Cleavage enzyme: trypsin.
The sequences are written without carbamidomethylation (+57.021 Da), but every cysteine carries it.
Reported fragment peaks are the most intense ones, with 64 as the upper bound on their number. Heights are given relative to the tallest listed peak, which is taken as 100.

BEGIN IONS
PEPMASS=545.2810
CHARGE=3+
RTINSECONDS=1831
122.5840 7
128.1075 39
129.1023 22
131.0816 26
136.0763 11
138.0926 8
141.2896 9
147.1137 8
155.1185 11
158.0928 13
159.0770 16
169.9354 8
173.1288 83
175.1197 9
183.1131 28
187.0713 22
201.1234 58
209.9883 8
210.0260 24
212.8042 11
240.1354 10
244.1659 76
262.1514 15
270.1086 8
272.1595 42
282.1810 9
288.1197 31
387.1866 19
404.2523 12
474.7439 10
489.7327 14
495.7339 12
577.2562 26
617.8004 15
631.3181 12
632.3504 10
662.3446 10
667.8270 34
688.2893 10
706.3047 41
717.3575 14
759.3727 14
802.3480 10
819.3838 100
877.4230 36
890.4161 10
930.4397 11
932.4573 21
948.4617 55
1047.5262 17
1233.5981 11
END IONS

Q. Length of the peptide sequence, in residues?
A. A total of 15 residues.

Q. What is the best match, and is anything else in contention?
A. VTVTGEVASQEEKEK [very strong]

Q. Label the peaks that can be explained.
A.
  147.1137 y1
  404.2523 y3
  662.3446 y5
  877.4230 y7
  948.4617 y8
  474.7439 y8²⁺
  1047.5262 y9
  1233.5981 y11
  667.8270 y12²⁺
  717.3575 y13²⁺
  201.1234 b2
  129.1023 y1-H2O
  387.1866 y6-NH3²⁺
  930.4397 y8-H2O
  759.3727 y14-NH3²⁺
  183.1131 b2-H2O
  282.1810 b3-H2O
  173.1288 a2
  270.1086 int TGE-H2O
  288.1197 int TGE

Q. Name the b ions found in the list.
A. b2.

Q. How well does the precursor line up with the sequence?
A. Expected m/z 545.2808; deviation +0.3 ppm.

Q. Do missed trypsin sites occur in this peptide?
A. Cleavage was missed after K13, for a total of 1.